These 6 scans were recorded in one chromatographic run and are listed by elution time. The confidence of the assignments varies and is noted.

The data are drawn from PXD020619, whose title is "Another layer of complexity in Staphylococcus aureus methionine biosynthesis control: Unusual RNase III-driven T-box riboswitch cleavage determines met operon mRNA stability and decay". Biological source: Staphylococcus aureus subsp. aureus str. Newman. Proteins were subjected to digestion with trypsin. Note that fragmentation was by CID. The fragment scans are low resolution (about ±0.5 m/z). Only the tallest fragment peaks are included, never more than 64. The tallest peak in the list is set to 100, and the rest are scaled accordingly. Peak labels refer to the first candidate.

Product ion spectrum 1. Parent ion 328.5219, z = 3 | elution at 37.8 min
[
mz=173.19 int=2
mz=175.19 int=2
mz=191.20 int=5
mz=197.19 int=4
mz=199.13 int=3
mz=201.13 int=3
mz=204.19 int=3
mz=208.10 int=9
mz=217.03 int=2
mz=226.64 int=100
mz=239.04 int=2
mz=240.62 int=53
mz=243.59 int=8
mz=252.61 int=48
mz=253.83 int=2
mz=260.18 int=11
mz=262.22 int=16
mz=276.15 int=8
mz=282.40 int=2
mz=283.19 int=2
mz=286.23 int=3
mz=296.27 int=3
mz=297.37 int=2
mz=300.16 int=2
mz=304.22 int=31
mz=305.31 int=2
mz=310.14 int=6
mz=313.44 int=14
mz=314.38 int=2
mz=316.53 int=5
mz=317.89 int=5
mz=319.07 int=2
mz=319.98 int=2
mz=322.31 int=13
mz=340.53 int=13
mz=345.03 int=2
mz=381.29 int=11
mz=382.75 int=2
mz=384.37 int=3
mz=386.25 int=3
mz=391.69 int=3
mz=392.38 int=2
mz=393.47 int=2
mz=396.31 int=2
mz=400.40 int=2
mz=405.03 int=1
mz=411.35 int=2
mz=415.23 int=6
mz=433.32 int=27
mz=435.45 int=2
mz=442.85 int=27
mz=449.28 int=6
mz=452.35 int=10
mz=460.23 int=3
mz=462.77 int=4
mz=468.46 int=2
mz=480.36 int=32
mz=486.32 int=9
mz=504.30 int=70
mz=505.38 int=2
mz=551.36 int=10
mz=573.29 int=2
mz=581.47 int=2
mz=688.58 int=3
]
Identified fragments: b5 (504.30) | y3^2 or y6-H2O^3 (240.62) | b5^2 (252.61) | y3 (480.36) | b3 (304.22) | y7^2 (442.85) | b5-H2O (486.32) | b5-H2O^2 (243.59) | a3 (276.15) | b3-H2O (286.23) | b5 M+1 (505.38) | y4 (581.47) | b7^2 (400.40)
Rank 1: VFGVTR[+10.0083]ER[+10.0083] - possible, 40%; or something unlisted - possible, 60%

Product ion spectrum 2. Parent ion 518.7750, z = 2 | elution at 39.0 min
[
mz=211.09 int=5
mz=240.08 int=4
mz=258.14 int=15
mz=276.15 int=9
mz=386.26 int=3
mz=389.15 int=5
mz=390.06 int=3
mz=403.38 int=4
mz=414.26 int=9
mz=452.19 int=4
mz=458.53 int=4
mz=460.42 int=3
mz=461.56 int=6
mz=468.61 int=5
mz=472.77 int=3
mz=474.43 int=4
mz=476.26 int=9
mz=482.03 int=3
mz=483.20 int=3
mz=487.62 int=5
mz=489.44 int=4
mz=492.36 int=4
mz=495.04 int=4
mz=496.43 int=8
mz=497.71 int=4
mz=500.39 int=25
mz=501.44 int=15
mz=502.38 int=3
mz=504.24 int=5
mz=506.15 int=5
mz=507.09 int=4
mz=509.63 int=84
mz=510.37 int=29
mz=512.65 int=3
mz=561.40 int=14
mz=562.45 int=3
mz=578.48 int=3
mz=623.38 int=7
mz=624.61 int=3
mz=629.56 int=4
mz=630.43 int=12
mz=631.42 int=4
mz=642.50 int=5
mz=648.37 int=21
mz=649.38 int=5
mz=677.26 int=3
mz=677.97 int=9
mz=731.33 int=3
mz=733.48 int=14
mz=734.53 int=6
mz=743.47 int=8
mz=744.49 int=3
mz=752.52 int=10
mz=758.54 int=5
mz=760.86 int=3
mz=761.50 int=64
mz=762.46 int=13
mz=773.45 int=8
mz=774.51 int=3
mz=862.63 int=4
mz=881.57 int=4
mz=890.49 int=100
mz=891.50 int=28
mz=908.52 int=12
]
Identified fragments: b7 (890.49) | prec-H2O^2 (509.63) | b6 (761.50) | b5 (648.37) | y2-H2O (258.14) | a6 (733.48) | b4 (561.40) | b6 M+1 (762.46) | y7 (908.52) | b5-H2O (630.43) | y6 (752.52) | y2 (276.15) | y4 (476.26) | b3 (414.26) | b6-H2O (743.47) | y5 (623.38) | b5 M+1 (649.38) | a3 (386.26) | b4 M+1 (562.45)
Rank 1: [+57.0215]-AREFSLEK - likely, 70%; or something unlisted - unlikely, 30%

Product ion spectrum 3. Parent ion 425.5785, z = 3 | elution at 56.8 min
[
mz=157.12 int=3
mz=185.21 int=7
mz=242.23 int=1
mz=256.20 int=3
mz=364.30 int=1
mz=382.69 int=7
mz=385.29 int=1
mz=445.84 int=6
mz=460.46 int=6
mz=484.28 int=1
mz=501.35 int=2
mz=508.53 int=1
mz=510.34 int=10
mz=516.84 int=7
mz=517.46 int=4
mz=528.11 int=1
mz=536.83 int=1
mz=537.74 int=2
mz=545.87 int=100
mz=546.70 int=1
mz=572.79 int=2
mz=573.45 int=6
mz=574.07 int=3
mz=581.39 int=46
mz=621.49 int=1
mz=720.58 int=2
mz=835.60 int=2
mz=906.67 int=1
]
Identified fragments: y10^2 (545.87) | y11^2 (581.39) | y9^2 or b10^2 (510.34) | b2 (185.21) | a2 (157.12)
Rank 1: IAAEGLVHVETK[+8.0142] - confident, 99%
PTMs: a heavy SILAC label on K12
Explained intensity: 72%
Cleavages seen: 2 of 11
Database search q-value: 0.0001
Organism: Staphylococcus aureus

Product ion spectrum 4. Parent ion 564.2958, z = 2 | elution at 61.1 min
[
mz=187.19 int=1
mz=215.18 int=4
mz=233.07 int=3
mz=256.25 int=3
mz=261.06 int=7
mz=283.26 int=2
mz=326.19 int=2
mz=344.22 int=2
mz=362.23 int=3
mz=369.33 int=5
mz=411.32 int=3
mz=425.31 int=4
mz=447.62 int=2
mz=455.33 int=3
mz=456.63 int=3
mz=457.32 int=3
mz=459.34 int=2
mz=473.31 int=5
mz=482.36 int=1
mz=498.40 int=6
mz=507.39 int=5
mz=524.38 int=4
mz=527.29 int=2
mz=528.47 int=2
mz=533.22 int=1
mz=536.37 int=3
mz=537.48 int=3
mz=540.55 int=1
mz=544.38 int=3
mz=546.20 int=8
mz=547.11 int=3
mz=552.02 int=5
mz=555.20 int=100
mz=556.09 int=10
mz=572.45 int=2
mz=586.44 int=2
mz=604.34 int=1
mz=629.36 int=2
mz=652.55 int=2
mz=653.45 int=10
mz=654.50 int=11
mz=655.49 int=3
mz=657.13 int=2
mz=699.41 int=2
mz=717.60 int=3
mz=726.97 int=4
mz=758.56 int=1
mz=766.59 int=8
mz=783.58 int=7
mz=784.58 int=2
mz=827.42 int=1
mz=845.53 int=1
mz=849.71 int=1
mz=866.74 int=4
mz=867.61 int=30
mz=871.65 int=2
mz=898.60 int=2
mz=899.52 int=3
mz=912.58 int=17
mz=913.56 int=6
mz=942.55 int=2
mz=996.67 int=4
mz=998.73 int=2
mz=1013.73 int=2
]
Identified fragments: prec-H2O^2 (555.20) | y8 (867.61) | y6 (653.45) | y7 (766.59) | b2 (261.06) | y5-NH3 (507.39) | y5 (524.38) | y9 (996.67) | b4-H2O (457.32) | b3 (362.23) | y4 (411.32) | y3 (283.26) | b6-H2O (699.41) | b5 (604.34) | b7 (845.53)
Rank 1: METLELQGAK[+8.0142] - confident, 99%
PTMs: a heavy SILAC label on K10
Explained intensity: 52%
Cleavages seen: 7 of 9
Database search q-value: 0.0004
Organism: Staphylococcus aureus

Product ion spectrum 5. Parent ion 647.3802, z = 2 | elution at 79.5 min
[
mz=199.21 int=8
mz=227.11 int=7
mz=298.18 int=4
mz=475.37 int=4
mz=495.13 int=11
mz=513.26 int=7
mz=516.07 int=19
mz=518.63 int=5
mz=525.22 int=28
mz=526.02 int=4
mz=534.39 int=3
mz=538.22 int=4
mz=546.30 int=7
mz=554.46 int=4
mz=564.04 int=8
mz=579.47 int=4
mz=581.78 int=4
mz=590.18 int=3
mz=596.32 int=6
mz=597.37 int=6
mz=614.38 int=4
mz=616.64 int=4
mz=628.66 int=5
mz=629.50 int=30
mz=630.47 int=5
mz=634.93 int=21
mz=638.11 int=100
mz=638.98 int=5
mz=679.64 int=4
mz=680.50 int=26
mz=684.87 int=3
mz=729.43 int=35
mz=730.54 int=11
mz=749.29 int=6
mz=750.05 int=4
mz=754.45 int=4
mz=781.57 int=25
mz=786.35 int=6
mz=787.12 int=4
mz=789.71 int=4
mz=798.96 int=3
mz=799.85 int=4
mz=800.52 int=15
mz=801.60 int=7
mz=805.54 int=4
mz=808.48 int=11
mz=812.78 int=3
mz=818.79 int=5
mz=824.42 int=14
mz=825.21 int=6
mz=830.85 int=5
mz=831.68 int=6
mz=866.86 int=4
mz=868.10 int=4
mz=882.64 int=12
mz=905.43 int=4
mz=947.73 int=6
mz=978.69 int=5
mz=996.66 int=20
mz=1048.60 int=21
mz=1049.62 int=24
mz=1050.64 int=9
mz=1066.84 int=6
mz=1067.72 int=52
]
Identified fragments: prec-H2O^2 (638.11) | y10 (1067.72) | y6 (680.50) | y7 (781.57) | y10-H2O (1049.62) | y9 (996.66) | y8 (882.64) | a2 (199.21) | y9-H2O (978.69) | b6 (614.38) | y10^2 (534.39)
Rank 1: IIANTTPSDLLK[+8.0142] - likely, 80%; or something unlisted - unlikely, 20%

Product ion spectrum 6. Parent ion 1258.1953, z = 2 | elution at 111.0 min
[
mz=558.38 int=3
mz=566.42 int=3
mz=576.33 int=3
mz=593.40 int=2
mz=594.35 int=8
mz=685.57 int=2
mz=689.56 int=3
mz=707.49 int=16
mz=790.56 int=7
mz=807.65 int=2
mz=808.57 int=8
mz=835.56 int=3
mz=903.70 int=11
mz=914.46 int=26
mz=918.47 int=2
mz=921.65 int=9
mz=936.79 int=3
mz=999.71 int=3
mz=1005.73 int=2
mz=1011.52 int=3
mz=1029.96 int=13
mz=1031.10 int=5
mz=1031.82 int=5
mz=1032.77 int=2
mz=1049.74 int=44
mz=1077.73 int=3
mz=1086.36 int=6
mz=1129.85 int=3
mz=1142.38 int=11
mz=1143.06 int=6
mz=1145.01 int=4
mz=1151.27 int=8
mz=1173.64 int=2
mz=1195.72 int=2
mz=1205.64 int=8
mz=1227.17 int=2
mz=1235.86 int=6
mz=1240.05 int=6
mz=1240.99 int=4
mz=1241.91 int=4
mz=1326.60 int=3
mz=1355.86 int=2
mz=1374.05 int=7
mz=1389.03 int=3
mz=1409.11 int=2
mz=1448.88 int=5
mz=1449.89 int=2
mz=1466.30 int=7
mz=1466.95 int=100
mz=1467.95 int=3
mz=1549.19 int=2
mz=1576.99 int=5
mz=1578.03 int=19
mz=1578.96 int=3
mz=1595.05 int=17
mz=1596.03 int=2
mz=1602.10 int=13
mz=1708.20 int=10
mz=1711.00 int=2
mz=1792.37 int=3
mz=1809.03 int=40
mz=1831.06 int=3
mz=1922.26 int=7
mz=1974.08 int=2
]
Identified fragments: y13 (1466.95) | b9 (1049.74) | y16 (1809.03) | y8 (914.46) | y14-NH3 (1578.03) | y14 (1595.05) | b6 (707.49) | b14 (1602.10) | y18^2 or y9 (1029.96) | b8-H2O (903.70) | y20-H2O^2 (1142.38) | y15 (1708.20) | b8 (921.65) | y20^2 (1151.27) | b5 (594.35) | b7 (808.57) | b7-H2O (790.56) | b12 (1374.05) | y17 (1922.26) | y13-H2O (1448.88) | b9-H2O (1031.82) | y14-H2O (1576.99) | y11 (1241.91) | b10-NH3 (1129.85) | b16 (1831.06) | y14-NH3 M+1 (1578.96) | a5 (566.42) | y13 M+1 (1467.95) | b6-H2O (689.56) | y9-H2O (1011.52) | b5-H2O (576.33) | b12-H2O (1355.86) | y14 M+1 (1596.03) | y6 (685.57)
Rank 1: TIELHITLQPQVLDTQGQTLTR[+10.0083] - confident, 99%
PTMs: a heavy SILAC label on R22
Explained intensity: 80%
Cleavages seen: 10 of 21
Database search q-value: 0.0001